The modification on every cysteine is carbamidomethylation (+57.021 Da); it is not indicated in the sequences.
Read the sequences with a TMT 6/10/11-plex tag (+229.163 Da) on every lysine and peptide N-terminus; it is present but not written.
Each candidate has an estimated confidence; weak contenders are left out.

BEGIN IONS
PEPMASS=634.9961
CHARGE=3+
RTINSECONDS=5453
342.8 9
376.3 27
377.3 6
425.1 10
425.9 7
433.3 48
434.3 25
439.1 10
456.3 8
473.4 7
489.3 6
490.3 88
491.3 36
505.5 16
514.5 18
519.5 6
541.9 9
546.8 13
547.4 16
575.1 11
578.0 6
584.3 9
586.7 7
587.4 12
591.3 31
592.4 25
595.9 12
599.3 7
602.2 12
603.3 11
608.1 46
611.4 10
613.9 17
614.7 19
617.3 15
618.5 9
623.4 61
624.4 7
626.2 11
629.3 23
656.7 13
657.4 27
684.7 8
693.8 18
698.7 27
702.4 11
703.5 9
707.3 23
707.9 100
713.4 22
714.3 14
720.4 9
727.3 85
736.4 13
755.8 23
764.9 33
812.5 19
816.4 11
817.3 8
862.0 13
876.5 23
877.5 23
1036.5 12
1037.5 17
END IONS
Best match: LLQEYCM(+15.99)ETGGK - 99%
Modified residues: oxidation on M7; Molecular formula: C76[13C]8H137N17[15N]2O26S2; Share of listed intensity explained: 32%; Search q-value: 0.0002; Protein match: 1-phosphatidylinositol 4,5-bisphosphate phosphodiesterase gamma-2 (PLCG2, P16885); Precursor neutral mass: 1901.966 Da; Order taken from the database: L1-L2
Fragment ions: [(490.3, "y3"), (433.3, "y2"), (491.3, "y3 isotope"), (591.3, "y4"), (376.3, "y1"), (876.5, "b5"), (707.3, "b9^2"), (629.3, "precursor-H2O^3"), (713.4, "b4"), (514.5, "y7^2"), (595.9, "y8^2"), (1036.5, "b6"), (702.4, "y5-H2O"), (584.3, "b3"), (720.4, "y5"), (456.3, "b2"), (586.7, "y8-H2O^2"), (377.3, "y1 isotope")]

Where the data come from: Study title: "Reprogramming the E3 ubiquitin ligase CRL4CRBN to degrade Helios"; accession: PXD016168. The sample originates from Homo sapiens. Recorded for this sample: run type: fraction series; strain: Jurkat; material: cells; health: T-cell acute lymphoblastic leukemia cell line; time: 4 hours; tmt channels: vehicle (DMSO) x3, ALV1 1 µM, ALV2 1 µM; fraction: 1. The enzyme used for digestion was trypsin. Instrument and fragmentation method: Orbitrap Fusion Lumos, CID. Fragments were measured at unit resolution, so match them within 0.5 m/z.